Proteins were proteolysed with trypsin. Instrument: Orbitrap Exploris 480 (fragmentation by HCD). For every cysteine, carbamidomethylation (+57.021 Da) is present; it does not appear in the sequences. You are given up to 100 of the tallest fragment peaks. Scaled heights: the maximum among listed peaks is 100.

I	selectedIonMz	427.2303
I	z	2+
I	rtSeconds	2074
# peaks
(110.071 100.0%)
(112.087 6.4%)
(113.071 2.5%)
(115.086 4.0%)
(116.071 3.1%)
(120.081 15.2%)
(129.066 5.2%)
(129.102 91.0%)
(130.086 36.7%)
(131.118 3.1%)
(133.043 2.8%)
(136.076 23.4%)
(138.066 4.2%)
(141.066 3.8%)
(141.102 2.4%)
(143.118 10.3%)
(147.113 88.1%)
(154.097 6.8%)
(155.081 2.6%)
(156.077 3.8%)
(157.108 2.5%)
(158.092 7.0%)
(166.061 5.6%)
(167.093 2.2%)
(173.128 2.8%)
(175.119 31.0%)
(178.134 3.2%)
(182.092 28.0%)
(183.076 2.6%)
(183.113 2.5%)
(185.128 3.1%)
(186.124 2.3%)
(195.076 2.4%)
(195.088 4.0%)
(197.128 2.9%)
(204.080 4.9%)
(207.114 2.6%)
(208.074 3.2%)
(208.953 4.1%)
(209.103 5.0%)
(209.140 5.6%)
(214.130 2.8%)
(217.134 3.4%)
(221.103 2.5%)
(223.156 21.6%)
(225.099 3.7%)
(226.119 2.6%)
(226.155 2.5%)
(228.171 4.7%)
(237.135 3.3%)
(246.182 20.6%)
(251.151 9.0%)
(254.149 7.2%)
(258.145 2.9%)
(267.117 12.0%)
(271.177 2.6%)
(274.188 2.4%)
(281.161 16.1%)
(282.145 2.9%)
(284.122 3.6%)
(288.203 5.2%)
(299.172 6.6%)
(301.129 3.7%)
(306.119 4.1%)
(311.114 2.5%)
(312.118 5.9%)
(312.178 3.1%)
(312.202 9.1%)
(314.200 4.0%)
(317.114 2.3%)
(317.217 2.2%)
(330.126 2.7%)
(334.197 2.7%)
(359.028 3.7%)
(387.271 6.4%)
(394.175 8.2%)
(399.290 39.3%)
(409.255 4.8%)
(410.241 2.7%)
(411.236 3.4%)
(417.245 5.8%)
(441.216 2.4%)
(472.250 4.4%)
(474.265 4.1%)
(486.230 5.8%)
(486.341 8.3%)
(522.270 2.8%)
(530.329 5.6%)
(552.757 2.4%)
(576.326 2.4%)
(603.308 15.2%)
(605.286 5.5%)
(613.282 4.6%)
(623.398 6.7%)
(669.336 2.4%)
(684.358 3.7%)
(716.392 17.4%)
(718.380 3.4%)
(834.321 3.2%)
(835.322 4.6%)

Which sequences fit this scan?
HIEGELR (confidence 99%)

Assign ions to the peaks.
imm(H) at 110.071 | imm(R-NH3) at 112.087 | y1-H2O at 157.108 | y1-NH3 at 158.092 | y1 at 175.119 | a2 at 223.156 | b2 at 251.151 | y2-NH3 at 271.177 | y2 at 288.203 | y3 at 417.245 | y4 at 474.265 | y5 at 603.308 | y6 at 716.392